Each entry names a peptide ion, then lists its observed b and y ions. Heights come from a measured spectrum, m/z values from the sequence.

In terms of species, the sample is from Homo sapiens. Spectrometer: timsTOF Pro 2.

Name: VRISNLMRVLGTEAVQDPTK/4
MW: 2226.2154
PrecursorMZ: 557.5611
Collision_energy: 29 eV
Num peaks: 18
285.672 437 b5^2
345.213 365 y3
460.240 302 y4
485.784 739 b8^2
535.319 768 b9^2
570.336 264 b5
588.299 726 y5
591.861 609 b10^2
620.371 348 b11^2
670.895 583 b12^2
687.367 273 y6
735.417 999 b13^2
758.404 235 y7
770.935 693 b14^2
887.447 252 y8
970.561 80 b8
1045.516 168 y10
1064.581 294 y19^2

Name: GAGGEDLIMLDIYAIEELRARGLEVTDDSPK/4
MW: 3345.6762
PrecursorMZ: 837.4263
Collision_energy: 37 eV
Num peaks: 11
331.198 583 y3
372.151 999 b5
487.178 548 b6
600.262 708 b7
713.346 409 b8
761.368 347 y7
844.387 472 b9
957.471 381 b10
1066.041 645 b20^2
1138.100 666 y20^2
1317.676 347 y23^2

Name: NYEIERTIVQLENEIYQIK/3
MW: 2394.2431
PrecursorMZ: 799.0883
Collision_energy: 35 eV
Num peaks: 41
260.197 471 y2
278.114 311 b2
388.255 559 y3
407.156 186 b3
453.719 379 b7^2
510.261 793 b8^2
520.240 440 b4
551.319 619 y4
559.796 403 b9^2
575.311 372 y9^2
623.825 149 b10^2
639.340 687 y10^2
649.283 420 b5
664.403 647 y5
680.367 701 b11^2
688.875 762 y11^2
744.888 237 b12^2
793.445 410 y6
801.910 515 b13^2
805.384 271 b6
866.431 999 b14^2
873.991 288 y14^2
906.432 264 b7
907.488 674 y7
938.512 440 y15^2
995.054 650 y16^2
1004.505 261 b16^2
1019.516 281 b8
1036.531 254 y8
1059.576 478 y17^2
1068.534 318 b17^2
1118.584 274 b9
1125.076 115 b18^2
1141.107 329 y18^2
1149.615 488 y9
1246.643 420 b10
1277.674 135 y10
1359.727 196 b11
1376.742 81 y11
1488.769 129 b12
1489.826 234 y12

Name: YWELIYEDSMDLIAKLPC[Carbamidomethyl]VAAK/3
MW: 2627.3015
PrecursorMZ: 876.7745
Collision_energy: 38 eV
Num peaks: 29
289.187 123 y3
350.150 379 b2
479.193 368 b3
479.281 207 y9^2
535.823 270 y10^2
548.286 198 y5
592.277 772 b4
645.339 241 y6
705.361 368 b5
715.399 243 y13^2
758.423 227 y7
758.915 173 y14^2
816.428 640 y15^2
868.424 134 b6
880.950 179 y16^2
886.518 286 y8
957.555 141 y9
962.481 999 y17^2
997.467 198 b7
1019.023 486 y18^2
1070.639 179 y10
1075.565 234 y19^2
1140.087 559 y20^2
1199.526 107 b9
1233.126 254 y21^2
1241.605 134 b21^2
1429.791 152 y13
1445.593 68 b11
1671.761 79 b13